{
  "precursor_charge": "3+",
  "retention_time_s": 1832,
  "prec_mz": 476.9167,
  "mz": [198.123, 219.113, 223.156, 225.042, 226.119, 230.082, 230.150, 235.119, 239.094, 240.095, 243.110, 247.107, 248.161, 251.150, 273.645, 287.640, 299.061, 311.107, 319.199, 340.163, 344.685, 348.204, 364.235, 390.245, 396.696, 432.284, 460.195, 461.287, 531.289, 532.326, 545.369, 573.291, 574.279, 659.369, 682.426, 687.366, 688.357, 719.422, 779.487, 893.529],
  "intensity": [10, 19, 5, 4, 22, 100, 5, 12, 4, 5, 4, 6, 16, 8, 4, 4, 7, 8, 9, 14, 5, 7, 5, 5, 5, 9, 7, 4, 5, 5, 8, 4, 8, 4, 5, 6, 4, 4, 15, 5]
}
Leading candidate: YM(+15.99)PQNPHIIATK (confidence 99%)
Modified residues: oxidation on M2
Intensity explained: 36%
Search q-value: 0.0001
Source protein: Histone-binding protein RBBP7 (RBBP7, Q16576)
Species: Homo sapiens
Precursor neutral mass: 1427.728 Da
Order not shown by the fragments: Y1-M2, P3-Q4, T11-K12
Interpreted peaks: 230.150 is y2-H2O, 247.107 is b2-CH4SO, 248.161 is y2, 311.107 is b2, 319.199 is y3, 340.163 is internal PQN, 348.204 is internal PHI, 364.235 is internal HII, 390.245 is y7++, 432.284 is y4, 461.287 is internal PHII, 532.326 is internal PHIIA, 545.369 is y5, 574.279 is internal PQNPH, 682.426 is y6, 687.366 is internal PQNPHI, 779.487 is y7, 893.529 is y8

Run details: Origin (species): Homo sapiens. Conditions of this sample: strain: HEK293 stably expressing dCas9BAP and BirA; material: crosslinked chromatin; treatment: PSE guide RNA (G6); time: 24 h after guide transfection; extract: streptavidin pull-down of biotinylated dCas9. Proteins were proteolysed with trypsin. Run on Q Exactive, fragmented with HCD.